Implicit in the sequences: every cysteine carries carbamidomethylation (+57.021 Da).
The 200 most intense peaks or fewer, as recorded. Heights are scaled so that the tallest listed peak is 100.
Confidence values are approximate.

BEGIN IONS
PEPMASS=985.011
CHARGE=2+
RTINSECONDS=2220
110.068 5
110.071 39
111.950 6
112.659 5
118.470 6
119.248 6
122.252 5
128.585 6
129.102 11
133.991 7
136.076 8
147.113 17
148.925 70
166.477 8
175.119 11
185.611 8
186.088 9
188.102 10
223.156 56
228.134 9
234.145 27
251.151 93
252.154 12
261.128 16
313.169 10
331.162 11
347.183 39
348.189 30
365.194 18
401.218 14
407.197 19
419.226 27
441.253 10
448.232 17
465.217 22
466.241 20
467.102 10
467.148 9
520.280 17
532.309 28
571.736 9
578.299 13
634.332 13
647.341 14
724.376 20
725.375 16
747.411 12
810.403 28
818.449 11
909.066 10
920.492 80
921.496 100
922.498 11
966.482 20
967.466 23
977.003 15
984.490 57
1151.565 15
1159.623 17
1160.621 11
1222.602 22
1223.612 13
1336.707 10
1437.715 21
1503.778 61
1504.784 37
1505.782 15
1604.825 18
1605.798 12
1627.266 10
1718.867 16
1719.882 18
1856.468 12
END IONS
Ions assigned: 147.11 y1; 234.15 y2; 419.23 y4; 532.31 y5; 647.34 y6; 810.40 y7; 966.48 y9; 1151.57 y11; 1222.60 y12; 1503.78 y15; 1604.83 y16; 1718.87 y17; 251.15 b2; 365.19 b3; 466.24 b4; 634.33 b6; 747.41 b7; 818.45 b8; 1159.62 b12; 1437.72 b14; 129.10 y1-H2O; 331.16 y3-NH3; 401.22 y4-H2O; 347.18 b3-H2O; 448.23 b4-H2O; 223.16 a2; 186.09 internal AN; 228.13 internal LN; 110.07 immonium H; 136.08 immonium Y; 252.15 b2 isotope; 1160.62 b12 isotope; 1223.61 y12 isotope; 1504.78 y15 isotope; 1505.78 y15 2nd isotope; 1719.88 y17 isotope
Peptide call: HLNTPALAANGVYDLANSK
Reliability: 0.99
Calculated mass: 1968.0065 Da
Bond coverage: 13 of 18

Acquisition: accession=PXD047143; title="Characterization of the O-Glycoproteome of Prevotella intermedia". Derived from Prevotella intermedia ATCC 25611 = DSM 20706. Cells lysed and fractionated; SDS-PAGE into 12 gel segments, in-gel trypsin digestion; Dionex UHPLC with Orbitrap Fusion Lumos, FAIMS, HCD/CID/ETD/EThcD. Recorded for this sample: strain: ATCC 25611. Cleaved with trypsin. Tandem mass spectra were obtained on Orbitrap Fusion Lumos.